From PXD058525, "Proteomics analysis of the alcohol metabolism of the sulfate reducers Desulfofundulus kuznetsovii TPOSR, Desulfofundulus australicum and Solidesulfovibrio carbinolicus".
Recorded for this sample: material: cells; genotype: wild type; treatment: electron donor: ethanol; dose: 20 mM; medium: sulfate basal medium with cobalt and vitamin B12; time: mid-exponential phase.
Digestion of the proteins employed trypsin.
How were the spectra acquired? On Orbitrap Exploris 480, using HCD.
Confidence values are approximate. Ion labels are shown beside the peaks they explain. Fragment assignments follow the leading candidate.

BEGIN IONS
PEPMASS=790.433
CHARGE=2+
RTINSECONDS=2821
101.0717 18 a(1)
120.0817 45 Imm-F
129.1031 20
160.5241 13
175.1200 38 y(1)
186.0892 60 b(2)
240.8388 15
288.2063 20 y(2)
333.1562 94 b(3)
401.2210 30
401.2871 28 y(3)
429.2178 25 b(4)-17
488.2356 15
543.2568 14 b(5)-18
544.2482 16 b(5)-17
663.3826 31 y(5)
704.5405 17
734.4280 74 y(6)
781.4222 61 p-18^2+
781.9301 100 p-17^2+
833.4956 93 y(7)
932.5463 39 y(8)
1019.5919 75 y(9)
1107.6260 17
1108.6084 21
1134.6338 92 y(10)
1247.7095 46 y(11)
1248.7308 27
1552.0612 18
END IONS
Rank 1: QGFIDSVVAFDILR (0.99)
Modifications: none
Calculated monoisotopic mass: 1578.8406 Da
Matched intensity: 83%
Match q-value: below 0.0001
Source protein: Curli production assembly/transport component CsgG (C3Y92_04135, A0A4P6HH83)
Measured neutral mass: 1578.851 Da
Order not shown by the fragments: Q1-G2, F10-D11